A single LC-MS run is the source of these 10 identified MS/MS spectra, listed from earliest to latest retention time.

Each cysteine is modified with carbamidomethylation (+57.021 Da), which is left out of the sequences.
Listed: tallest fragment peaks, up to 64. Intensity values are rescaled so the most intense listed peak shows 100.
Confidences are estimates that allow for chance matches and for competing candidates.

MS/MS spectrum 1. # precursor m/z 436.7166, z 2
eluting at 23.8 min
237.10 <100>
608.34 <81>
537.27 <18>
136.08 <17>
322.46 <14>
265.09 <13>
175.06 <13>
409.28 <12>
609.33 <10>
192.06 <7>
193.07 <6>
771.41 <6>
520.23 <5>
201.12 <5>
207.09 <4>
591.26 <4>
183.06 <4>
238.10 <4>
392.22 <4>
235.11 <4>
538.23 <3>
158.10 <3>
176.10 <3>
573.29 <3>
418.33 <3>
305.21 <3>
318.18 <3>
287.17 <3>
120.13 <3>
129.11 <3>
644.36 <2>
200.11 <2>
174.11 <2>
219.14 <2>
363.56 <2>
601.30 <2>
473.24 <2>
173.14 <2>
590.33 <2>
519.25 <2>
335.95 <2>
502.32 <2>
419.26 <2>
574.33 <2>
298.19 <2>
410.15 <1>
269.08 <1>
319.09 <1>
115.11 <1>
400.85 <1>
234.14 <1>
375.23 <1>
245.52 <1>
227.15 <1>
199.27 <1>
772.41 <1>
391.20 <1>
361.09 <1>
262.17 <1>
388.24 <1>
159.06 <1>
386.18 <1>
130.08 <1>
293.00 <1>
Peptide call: TYAQSFR - 99%
Calculated monoisotopic mass: 871.4188 Da; Precursor error: -0.2 ppm
Ion assignments: a2 = 237.10, y5 = 608.34, y4 = 537.27, Y immonium = 136.08, b2 = 265.09, y1 = 175.06, y3 = 409.28, y5 M+1 = 609.33, y6 = 771.41, y4-NH3 = 520.23, y5-NH3 = 591.26, y3-NH3 = 392.22, y4 M+1 = 538.23, y1-NH3 = 158.10, b3-H2O = 318.18, F immonium = 120.13, y3 M+1 = 410.15, y6 M+1 = 772.41

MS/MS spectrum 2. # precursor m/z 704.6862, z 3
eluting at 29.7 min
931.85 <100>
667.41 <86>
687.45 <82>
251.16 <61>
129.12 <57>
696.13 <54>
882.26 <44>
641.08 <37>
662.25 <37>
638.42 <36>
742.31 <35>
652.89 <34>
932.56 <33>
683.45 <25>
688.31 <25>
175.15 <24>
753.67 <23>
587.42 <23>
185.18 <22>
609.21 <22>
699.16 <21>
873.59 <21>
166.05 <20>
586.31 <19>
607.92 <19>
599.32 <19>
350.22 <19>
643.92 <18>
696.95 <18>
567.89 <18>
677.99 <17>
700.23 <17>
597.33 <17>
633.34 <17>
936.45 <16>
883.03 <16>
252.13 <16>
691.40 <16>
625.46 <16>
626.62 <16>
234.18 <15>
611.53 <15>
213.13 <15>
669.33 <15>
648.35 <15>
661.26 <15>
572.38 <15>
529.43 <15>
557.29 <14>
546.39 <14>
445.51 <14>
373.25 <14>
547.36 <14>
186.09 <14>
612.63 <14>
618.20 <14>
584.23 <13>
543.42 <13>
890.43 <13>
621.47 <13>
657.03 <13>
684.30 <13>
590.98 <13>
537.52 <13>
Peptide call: IHVEQDAGKLMHDQHPTR - 99%
Calculated monoisotopic mass: 2111.0331 Da; Precursor error: +1.8 ppm
Ion assignments: y16^2 = 931.85, y17^3 = 667.41, b2 = 251.16, y12^2 = 696.13, y15^2 = 882.26, y5 = 638.42, y1 = 175.15, y13^2 = 753.67, b3 = 350.22, y9^2 = 567.89, b10^2 = 546.39, y3 = 373.25, y7 = 890.43, b10-H2O^2 = 537.52

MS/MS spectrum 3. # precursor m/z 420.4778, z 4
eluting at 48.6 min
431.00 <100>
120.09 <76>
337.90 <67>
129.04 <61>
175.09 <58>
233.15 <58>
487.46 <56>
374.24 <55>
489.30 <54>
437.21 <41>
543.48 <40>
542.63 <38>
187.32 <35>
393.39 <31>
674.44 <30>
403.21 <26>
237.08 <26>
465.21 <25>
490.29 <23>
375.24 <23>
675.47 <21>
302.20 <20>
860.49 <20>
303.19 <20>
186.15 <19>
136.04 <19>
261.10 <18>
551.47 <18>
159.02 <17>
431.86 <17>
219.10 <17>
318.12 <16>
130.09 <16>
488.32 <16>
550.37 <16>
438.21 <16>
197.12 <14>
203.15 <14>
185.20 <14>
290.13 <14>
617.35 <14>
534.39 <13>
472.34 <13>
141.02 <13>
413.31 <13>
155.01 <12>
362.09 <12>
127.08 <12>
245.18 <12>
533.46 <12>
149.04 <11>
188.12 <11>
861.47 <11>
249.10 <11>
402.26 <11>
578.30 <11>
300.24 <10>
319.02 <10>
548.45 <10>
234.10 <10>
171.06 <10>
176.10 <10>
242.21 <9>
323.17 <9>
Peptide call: FGPYIQLGEGKDAKR - 99%
Calculated monoisotopic mass: 1677.8839 Da; Precursor error: -1.0 ppm
Ion assignments: y8^2 = 431.00, F immonium = 120.09, y6^2 = 337.90, y1 = 175.09, y9^2 = 487.46, y3 = 374.24, y4 = 489.30, y6 = 674.44, b4 = 465.21, y4 M+1 = 490.29, b3 = 302.20, y8 = 860.49, y2 = 303.19, Y immonium = 136.04, y10^2 = 551.47, y5 = 617.35, y4^2 = 245.18, y8 M+1 = 861.47, y7^2 = 402.26, b5 = 578.30

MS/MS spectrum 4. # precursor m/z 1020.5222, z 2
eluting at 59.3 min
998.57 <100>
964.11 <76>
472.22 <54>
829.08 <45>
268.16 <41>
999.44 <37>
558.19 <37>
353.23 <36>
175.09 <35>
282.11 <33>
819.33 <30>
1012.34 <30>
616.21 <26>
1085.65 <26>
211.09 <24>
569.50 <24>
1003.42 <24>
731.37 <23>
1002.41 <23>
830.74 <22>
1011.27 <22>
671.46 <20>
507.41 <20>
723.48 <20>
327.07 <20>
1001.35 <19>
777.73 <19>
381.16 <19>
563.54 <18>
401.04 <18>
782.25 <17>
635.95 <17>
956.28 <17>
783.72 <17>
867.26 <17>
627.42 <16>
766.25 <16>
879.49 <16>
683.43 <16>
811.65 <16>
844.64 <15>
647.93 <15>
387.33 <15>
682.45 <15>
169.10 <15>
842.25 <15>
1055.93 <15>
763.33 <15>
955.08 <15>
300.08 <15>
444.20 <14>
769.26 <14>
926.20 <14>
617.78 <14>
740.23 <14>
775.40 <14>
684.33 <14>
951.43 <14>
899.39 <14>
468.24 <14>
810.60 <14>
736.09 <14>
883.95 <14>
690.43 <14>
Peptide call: IPAVSGSGAQSSPGLDNDLVR - 99%
Calculated monoisotopic mass: 2039.0283 Da; Precursor error: +0.7 ppm
Ion assignments: y9 = 998.57, y20^2 = 964.11, y9 M+1 = 999.44, a4 = 353.23, y1 = 175.09, b3 = 282.11, y5 = 616.21, y10 = 1085.65, b2 = 211.09, y6 = 731.37, b6-H2O = 507.41, b4 = 381.16, y7 = 844.64, y3 = 387.33, b9 = 740.23, b5 = 468.24

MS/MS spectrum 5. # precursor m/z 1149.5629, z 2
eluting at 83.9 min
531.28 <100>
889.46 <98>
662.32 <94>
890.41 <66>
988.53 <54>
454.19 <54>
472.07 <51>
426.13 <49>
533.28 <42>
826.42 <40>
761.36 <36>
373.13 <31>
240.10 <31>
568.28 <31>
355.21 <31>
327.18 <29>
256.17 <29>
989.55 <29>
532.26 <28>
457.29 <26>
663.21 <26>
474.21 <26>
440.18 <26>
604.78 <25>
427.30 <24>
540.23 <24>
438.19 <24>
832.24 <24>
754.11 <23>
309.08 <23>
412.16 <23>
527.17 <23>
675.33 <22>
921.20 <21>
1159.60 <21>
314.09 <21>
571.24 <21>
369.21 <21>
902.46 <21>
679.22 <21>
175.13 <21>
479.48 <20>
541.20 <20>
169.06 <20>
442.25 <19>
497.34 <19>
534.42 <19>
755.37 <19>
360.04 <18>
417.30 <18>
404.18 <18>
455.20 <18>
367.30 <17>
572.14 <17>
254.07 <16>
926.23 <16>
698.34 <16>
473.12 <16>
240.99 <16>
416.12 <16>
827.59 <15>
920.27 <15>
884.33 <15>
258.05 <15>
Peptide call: APASLQEEGAADGIVGAVMGGGNAR - 99%
Calculated monoisotopic mass: 2297.1070 Da; Precursor error: +1.8 ppm
Ion assignments: y6 = 531.28, y10 = 889.46, y7 = 662.32, y10 M+1 = 890.41, y11 = 988.53, b8 = 826.42, y8 = 761.36, b3 = 240.10, b6 = 568.28, b4 = 327.18, y11 M+1 = 989.55, y6 M+1 = 532.26, y7 M+1 = 663.21, y5 = 474.21, b5 = 440.18, a6 = 540.23, b4-H2O = 309.08, y1 = 175.13, b2 = 169.06, y4 = 417.30, b8 M+1 = 827.59

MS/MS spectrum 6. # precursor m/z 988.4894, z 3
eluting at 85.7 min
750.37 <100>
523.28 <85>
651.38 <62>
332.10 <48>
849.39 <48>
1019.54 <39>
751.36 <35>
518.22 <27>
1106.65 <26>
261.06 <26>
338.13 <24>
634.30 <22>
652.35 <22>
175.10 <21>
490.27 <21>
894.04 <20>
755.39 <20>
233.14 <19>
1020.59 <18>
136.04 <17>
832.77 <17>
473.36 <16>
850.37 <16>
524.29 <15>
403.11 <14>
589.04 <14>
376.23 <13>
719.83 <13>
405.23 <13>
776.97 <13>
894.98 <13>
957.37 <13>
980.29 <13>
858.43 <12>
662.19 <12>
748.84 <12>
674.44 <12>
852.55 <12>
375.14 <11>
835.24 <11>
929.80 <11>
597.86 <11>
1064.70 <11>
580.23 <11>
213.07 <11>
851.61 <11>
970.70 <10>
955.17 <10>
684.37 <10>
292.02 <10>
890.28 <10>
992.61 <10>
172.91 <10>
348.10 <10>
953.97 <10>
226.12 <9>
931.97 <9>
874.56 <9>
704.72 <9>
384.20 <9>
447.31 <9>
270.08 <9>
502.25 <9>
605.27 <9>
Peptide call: LGYALSGTNGATAYDPYAASGLVVQGQYR - 99%
Calculated monoisotopic mass: 2962.4461 Da; Precursor error: +0.1 ppm
Ion assignments: y6 = 750.37, y4 = 523.28, y5 = 651.38, y7 = 849.39, y9 = 1019.54, y6 M+1 = 751.36, b5 = 518.22, y10 = 1106.65, y2 = 338.13, y5-NH3 or a7 = 634.30, y5 M+1 = 652.35, y1 = 175.10, a5 = 490.27, y16^2 or b18^2 = 894.04, y14^2 = 755.39, y9 M+1 = 1020.59, Y immonium = 136.04, y7 M+1 = 850.37, y4 M+1 = 524.29, b4 = 405.23, b16^2 = 776.97, y18^2 = 980.29, b17^2 = 858.43, b21-H2O^2 = 992.61, b6 = 605.27

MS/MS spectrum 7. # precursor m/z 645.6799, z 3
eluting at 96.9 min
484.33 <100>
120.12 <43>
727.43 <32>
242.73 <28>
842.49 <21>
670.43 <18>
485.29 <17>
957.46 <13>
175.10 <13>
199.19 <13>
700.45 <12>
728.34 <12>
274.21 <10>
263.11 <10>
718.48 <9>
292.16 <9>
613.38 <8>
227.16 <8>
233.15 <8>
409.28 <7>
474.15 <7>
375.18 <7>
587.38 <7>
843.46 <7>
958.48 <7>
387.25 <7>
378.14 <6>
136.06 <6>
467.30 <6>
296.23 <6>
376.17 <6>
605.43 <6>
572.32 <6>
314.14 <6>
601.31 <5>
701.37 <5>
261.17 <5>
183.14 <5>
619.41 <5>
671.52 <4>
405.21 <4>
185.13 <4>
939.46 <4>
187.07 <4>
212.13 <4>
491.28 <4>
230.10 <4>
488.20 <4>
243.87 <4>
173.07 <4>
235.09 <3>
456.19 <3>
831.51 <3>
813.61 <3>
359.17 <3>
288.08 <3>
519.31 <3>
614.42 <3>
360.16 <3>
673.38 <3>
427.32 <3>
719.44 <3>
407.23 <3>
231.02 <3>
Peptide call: LLYQTVLFDDGGEPIVR - 99%
Calculated monoisotopic mass: 1934.0149 Da; Precursor error: +1.5 ppm
Ion assignments: y4 = 484.33, F immonium = 120.12, y7 = 727.43, y4^2 = 242.73, y8 = 842.49, y6 = 670.43, y4 M+1 = 485.29, y9 = 957.46, y1 = 175.10, a2 = 199.19, b6-H2O or y13-H2O^2 = 700.45, y7 M+1 = 728.34, y2 = 274.21, b6 = 718.48, y5 = 613.38, b2 = 227.16, y8 M+1 = 843.46, y9 M+1 = 958.48, y3 = 387.25, Y immonium = 136.06, y4-NH3 = 467.30, b5-H2O = 601.31, b5 = 619.41, y6 M+1 = 671.52, y9-H2O = 939.46, b7 = 831.51, y5 M+1 = 614.42, b6 M+1 = 719.44

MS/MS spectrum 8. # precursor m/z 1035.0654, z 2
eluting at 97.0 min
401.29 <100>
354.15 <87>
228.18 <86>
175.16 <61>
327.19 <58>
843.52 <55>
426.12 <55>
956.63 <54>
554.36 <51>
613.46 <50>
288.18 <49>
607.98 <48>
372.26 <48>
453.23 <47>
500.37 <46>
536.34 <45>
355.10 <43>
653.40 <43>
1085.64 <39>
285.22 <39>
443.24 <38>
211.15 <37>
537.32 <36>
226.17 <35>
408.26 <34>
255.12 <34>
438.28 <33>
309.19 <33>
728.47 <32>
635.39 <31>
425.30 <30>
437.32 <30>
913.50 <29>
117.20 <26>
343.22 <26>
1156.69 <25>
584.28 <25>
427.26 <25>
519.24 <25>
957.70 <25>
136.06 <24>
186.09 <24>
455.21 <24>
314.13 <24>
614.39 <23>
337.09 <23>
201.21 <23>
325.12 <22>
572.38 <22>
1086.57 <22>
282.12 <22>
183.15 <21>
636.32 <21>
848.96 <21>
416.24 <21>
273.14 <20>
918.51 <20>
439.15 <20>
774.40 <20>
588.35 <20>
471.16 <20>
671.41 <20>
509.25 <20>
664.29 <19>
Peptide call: VQGSVTVQNAELDDLVLLR - 99%
Calculated monoisotopic mass: 2068.1164 Da; Precursor error: -0.1 ppm
Ion assignments: y3 = 401.29, b4-H2O = 354.15, b2 = 228.18, y1 = 175.16, y7 = 843.52, y8 = 956.63, b6-H2O = 554.36, y5 = 613.46, y2 = 288.18, b4 = 372.26, b5-H2O = 453.23, y4 = 500.37, b7-H2O = 653.40, y9 = 1085.64, b3 = 285.22, a5 = 443.24, b2-NH3 = 211.15, y6 = 728.47, b9 = 913.50, y10 = 1156.69, y8 M+1 = 957.70, y5 M+1 = 614.39, b6 = 572.38, y9 M+1 = 1086.57, b5 = 471.16, b7 = 671.41

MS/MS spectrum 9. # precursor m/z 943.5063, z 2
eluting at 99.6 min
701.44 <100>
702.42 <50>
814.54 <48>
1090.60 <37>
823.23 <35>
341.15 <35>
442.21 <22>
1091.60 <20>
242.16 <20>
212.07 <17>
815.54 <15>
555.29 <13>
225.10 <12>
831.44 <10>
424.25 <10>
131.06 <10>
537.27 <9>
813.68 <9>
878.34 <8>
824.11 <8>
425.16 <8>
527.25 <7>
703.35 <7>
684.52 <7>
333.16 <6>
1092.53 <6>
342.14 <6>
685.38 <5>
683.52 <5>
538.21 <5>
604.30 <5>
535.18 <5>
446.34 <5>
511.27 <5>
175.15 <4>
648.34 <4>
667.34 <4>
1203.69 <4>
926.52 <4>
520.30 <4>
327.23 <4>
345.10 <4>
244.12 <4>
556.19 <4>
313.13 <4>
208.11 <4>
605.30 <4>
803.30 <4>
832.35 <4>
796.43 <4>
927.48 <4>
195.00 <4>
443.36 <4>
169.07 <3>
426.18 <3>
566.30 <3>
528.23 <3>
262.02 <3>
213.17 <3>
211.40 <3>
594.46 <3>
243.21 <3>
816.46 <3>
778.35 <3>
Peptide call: IQPNETLFEIPSALASR - 99%
Calculated monoisotopic mass: 1884.9945 Da; Precursor error: +1.9 ppm
Ion assignments: y7 = 701.44, y7 M+1 = 702.42, y8 = 814.54, y10 = 1090.60, y15^2 = 823.23, y10 M+1 = 1091.60, b2 = 242.16, y8 M+1 = 815.54, b2-NH3 = 225.10, y3 = 333.16, y6 = 604.30, y4 = 446.34, y1 = 175.15, y11 = 1203.69, y2-H2O = 244.12, y2 = 262.02, b7-H2O = 778.35

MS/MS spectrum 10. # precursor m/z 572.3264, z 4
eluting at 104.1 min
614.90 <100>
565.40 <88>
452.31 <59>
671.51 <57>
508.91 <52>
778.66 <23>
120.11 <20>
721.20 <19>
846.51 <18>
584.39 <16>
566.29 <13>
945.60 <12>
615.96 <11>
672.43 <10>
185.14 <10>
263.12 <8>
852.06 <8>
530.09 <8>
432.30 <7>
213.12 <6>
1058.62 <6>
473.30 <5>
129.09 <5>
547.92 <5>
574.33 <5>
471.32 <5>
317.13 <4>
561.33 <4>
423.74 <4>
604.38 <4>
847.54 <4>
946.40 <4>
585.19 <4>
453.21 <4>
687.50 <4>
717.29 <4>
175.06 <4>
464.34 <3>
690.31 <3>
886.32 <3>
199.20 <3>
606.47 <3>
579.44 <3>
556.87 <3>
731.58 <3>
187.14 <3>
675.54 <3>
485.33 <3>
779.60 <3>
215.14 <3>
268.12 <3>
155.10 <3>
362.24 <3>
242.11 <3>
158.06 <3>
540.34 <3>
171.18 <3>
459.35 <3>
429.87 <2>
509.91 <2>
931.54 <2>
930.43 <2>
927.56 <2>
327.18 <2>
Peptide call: KTSPGIFDVLVLLGREESLGR - 99%
Calculated monoisotopic mass: 2285.2743 Da; Precursor error: +0.9 ppm
Ion assignments: y11^2 = 614.90, y10^2 = 565.40, y8^2 = 452.31, y12^2 = 671.51, y9^2 = 508.91, y14^2 = 778.66, F immonium = 120.11, y13^2 or b14^2 = 721.20, y7 or b8 = 846.51, b6 = 584.39, b9 = 945.60, y15^2 = 852.06, y4 = 432.30, b10 = 1058.62, b9^2 = 473.30, b5 = 471.32, b3 = 317.13, y5 = 561.33, b9 M+1 = 946.40, b6 M+1 = 585.19, y6 = 690.31, b11^2 = 579.44, b7 = 731.58, y2-NH3 = 215.14, b9-H2O = 927.56

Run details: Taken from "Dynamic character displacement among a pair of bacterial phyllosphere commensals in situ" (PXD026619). Species listed for the study: Rhizobium sp. Leaf68 and Sphingomonas sp. Leaf257. Digestion of the proteins employed trypsin. Instrument: Orbitrap Fusion, HCD. Low-resolution MS/MS; allow 0.5 m/z on fragment masses.